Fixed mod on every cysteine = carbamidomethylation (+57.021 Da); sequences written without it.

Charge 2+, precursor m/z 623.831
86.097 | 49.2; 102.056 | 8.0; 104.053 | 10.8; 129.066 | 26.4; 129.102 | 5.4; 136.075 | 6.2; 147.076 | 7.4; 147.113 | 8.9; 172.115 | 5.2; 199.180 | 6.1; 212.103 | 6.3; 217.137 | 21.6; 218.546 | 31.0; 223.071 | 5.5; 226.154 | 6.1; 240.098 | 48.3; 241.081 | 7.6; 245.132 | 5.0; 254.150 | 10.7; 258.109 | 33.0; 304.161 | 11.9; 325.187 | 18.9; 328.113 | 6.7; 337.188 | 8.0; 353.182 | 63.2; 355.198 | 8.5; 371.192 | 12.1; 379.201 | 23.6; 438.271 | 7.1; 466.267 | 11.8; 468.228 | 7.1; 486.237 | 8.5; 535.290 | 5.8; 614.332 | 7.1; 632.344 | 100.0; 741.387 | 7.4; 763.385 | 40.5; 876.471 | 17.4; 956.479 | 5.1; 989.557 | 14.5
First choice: EQLLMPGVTMK
Confidence: 99%
Next best: n/a
PTMs: none
Chemical formula: C54H95N13O16S2
Theoretical neutral mass: 1245.6461 Da
Bond coverage: 7 of 10
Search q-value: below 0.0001
Protein's organism: Drosophila melanogaster
Precursor neutral mass: 1245.647 Da
Fragment ions:
ion	m/z
imm(L/I)	86.097
a1	102.056
imm(M)	104.053
y1-18	129.102
y1	147.113
internal LM-28	217.137
b2-18	240.098
b2-17	241.081
internal LM	245.132
internal PGV	254.150
b2	258.109
b3-18	353.182
internal PGVT	355.198
b3	371.192
y3	379.201
b4-18	466.267
internal PGVTM	486.237
y5	535.290
y6-18	614.332
y6	632.344
y7	763.385
y8	876.471
y9	989.557

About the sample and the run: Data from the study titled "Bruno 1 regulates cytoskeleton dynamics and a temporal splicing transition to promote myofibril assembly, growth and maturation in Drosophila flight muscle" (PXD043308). The sample was sourced from Drosophila melanogaster. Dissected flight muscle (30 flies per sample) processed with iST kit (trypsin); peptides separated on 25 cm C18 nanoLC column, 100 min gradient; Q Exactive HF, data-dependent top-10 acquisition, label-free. Sample details: material: flight muscle. Proteolysis was carried out with trypsin. For these measurements the instrument was Q Exactive HF and fragmentation was done by HCD.